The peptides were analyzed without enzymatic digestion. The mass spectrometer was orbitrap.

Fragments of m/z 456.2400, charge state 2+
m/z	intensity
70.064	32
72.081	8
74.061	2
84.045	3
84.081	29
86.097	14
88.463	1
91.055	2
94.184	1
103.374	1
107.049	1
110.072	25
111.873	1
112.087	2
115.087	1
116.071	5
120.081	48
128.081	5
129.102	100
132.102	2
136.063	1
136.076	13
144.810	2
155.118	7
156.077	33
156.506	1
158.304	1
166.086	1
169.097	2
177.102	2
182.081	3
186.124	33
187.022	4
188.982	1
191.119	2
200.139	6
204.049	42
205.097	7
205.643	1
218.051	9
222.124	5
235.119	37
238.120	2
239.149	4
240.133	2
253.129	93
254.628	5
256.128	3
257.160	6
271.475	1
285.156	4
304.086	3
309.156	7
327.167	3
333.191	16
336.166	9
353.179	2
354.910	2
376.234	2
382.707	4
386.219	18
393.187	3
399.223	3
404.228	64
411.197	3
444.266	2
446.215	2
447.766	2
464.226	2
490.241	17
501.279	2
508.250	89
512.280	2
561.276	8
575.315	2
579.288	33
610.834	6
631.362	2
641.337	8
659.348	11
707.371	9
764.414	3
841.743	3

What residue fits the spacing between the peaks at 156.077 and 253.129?
For a gap of 97.052, the match is proline (P), with residue mass 97.053.

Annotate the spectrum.
156.077 y1 +H | 253.129 y2 +P | 411.197 y4 +GT | 508.250 y5 +P | 254.628 y5²⁺ | 579.288 y6 +A | 707.371 y7 +K | 764.414 y8 +G | 382.707 y8²⁺ | 205.097 b2 +FG | 333.191 b3 +K | 404.228 b4 +A | 501.279 b5 +P | 659.348 b7 +GT | 235.119 y2-H2O | 336.166 y3-H2O | 393.187 y4-H2O | 490.241 y5-H2O | 561.276 y6-H2O | 386.219 b4-H2O | 641.337 b7-H2O | 177.102 a2 | 376.234 a4 | 169.097 int AP | 186.124 int GK | 200.139 int KA | 238.120 int PGT-H2O | 256.128 int PGT | 257.160 int GKA | 327.167 int APGT | 353.179 int PGTP | 70.064 Imm-P | 74.061 Imm-T | 84.081 Imm-K-NH3 | 110.072 Imm-H | 120.081 Imm-F

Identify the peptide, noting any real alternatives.
1. FGKAPGTPH [99%]

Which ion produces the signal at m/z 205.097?
That's b2 at m/z 205.097, in other words the first 2 residues (FG), charge 1+.